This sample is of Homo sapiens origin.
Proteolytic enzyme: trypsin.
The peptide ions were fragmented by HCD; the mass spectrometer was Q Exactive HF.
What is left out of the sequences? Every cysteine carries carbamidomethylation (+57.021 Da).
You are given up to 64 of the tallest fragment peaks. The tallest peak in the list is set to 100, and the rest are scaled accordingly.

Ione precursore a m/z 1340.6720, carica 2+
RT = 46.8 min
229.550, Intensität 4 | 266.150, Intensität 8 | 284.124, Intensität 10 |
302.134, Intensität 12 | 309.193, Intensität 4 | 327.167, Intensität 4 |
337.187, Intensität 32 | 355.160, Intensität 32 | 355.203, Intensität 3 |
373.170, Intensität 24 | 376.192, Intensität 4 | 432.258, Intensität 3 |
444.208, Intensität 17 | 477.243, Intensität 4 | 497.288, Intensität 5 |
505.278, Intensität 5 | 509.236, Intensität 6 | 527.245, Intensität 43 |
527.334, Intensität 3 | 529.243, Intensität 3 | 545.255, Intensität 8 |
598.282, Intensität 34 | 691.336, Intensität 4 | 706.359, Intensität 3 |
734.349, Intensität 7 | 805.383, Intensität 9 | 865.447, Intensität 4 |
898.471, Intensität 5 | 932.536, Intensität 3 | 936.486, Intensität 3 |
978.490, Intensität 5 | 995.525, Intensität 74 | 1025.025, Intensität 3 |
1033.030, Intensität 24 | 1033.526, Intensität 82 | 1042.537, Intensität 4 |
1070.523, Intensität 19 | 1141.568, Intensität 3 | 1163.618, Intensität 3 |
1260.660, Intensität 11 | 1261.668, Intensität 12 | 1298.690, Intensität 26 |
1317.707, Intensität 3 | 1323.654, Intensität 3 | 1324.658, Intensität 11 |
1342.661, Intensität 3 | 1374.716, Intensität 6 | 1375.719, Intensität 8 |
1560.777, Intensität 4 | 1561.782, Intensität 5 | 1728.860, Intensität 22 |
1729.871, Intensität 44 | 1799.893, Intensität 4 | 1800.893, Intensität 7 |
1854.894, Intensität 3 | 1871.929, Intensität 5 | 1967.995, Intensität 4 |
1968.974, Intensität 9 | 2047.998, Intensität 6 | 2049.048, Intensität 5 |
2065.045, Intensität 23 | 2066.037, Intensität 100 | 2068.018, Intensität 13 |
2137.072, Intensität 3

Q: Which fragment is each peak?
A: 376.192 = y3 +SNR | 477.243 = y4 +T | 898.471 = y8 | 995.525 = y9 +P | 1163.618 = y11 +PA | 1260.660 = y12 +P | 1317.707 = y13 +G | 1374.716 = y14 +G | 1560.777 = y16 +GE | 1728.860 = y18 +PA | 1799.893 = y19 +A | 1967.995 = y21 +PA | 2065.045 = y22 +P | 1033.030 = y22(2+) | 302.134 = b3 +(ac)-SAT | 373.170 = b4 +A | 444.208 = b5 +A | 545.255 = b6 +T | 978.490 = y9-NH3 | 2047.998 = y22-NH3 | 284.124 = b3-H2O | 355.160 = b4-H2O | 527.245 = b6-H2O | 598.282 = b7-H2O | 266.150 = internal APP | 337.187 = internal APPA | 505.278 = internal PPAAPA | 1261.668 = y12+i | 1375.719 = y14+i | 1561.782 = y16+i | 1729.871 = y18+i | 1800.893 = y19+i

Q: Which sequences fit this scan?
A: (ac)-SATAATAPPAAPAGEGGPPAPPPNLTSNR (prob. 0.99)

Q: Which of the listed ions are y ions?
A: y3, y4, y8, y9, y11, y12, y13, y14, y16, y18, y19, y21 and y22.

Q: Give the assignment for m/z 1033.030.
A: m/z 1033.030 is due to y22(2+), that is, the last 22 residues (PPAAPAGEGGPPAPPPNLTSNR), charge 2+.